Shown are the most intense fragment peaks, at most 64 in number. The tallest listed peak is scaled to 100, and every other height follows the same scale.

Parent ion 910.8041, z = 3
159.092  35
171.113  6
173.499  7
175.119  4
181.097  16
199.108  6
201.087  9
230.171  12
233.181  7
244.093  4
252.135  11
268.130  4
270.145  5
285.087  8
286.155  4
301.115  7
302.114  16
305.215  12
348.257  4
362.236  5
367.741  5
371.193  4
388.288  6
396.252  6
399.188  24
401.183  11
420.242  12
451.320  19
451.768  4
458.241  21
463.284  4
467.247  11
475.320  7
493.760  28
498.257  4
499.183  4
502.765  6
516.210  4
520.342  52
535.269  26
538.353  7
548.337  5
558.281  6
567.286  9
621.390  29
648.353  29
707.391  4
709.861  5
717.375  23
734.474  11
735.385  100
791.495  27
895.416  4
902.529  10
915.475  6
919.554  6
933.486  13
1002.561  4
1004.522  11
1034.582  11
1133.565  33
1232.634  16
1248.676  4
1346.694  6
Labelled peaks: 159.092 is W immonium, 171.113 is int GL, 181.097 is int PT-18, 199.108 is int PT, 201.087 is int AE, 244.093 is int DQ, 252.135 is int PTA-18, 270.145 is int PTA, 286.155 is int VW, 301.115 is int DQG, 302.114 is int WD, 305.215 is whole tag, 399.188 is int PTAE, 401.183 is int VWD, 420.242 is b1, 451.320 is y1, 498.257 is int PTAEV, 516.210 is int WDVD, 520.342 is y2-18, 535.269 is b2, 538.353 is y2, 621.390 is y3-64, 648.353 is b3, 707.391 is a4, 717.375 is b4-18, 734.474 is y4-64, 735.385 is b4, 791.495 is y5-64, 915.475 is b6-18, 919.554 is y6-64, 933.486 is b6, 1004.522 is b7, 1034.582 is y7-64, 1133.565 is b8, 1232.634 is b9, 1248.676 is y9-64
Interpretation: (+304.21)-DDLSPTAEVWDVDQGLM(+15.99)SK(+304.21) [high, 90%]
Error: +6.9 ppm
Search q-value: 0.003
Precursor neutral mass: 2729.390 Da

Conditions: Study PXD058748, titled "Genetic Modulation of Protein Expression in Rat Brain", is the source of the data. organism=Rattus norvegicus. Sample details: material: whole brain. Digest: trypsin. How were the spectra acquired? On Orbitrap Fusion, using HCD.